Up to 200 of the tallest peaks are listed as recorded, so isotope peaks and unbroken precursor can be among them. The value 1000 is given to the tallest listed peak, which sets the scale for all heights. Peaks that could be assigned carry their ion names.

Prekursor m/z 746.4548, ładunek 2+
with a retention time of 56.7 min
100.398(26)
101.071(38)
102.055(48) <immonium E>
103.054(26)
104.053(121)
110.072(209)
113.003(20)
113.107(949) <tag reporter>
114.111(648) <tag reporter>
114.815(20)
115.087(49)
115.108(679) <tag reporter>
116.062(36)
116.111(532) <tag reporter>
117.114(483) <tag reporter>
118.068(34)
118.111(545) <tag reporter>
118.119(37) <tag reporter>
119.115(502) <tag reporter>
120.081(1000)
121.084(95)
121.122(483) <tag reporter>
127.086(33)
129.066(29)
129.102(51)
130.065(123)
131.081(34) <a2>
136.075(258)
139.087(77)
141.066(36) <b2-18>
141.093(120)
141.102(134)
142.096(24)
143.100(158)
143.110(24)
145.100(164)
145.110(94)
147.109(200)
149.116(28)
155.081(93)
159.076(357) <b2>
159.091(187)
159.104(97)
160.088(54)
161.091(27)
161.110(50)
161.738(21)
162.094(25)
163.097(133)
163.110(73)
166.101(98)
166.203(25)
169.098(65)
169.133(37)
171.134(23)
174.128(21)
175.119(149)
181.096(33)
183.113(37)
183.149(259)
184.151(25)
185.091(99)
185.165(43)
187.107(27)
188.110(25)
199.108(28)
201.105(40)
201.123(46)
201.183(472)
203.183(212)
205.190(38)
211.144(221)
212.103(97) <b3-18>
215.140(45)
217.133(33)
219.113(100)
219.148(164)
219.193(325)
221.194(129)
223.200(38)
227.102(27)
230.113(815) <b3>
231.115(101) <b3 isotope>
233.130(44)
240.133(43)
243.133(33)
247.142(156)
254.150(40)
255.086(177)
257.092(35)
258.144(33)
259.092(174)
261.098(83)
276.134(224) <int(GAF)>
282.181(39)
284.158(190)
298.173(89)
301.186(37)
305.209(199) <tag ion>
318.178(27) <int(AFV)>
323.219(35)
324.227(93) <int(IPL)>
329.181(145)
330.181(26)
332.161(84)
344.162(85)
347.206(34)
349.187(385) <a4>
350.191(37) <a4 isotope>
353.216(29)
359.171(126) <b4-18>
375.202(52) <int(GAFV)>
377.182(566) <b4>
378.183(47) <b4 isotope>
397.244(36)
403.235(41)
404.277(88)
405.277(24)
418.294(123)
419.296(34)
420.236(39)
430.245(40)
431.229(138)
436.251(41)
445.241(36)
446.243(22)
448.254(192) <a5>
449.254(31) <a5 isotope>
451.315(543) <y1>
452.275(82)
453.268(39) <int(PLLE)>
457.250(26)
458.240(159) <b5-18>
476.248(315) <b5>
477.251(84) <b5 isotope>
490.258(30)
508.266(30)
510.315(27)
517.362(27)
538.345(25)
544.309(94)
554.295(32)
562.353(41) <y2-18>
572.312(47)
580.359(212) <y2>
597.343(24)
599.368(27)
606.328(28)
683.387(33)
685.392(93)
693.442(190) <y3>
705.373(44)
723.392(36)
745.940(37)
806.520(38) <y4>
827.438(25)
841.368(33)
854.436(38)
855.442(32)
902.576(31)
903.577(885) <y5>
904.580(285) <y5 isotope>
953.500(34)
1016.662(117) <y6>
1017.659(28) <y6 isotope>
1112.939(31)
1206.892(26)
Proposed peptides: {"TGAFVIPLLEK(+304.21)": "99%"}
Modifications: an iTRAQ 8-plex tag on K11
Elemental formula: C64[13C]7H118N15[15N]O18
Share of listed intensity explained: 53%
Bonds covered: 9 of 10
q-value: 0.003

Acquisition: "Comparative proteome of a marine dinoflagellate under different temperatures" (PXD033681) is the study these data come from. In terms of species, the sample is from Prorocentrum donghaiense. Recorded for this sample: material: cells; medium: K medium in filtered seawater (30 psu); itraq mix: 19, 22, 25 and 28 °C, two biological replicates each. Proteolytic enzyme: trypsin. Instrument: Q Exactive; fragmentation: HCD.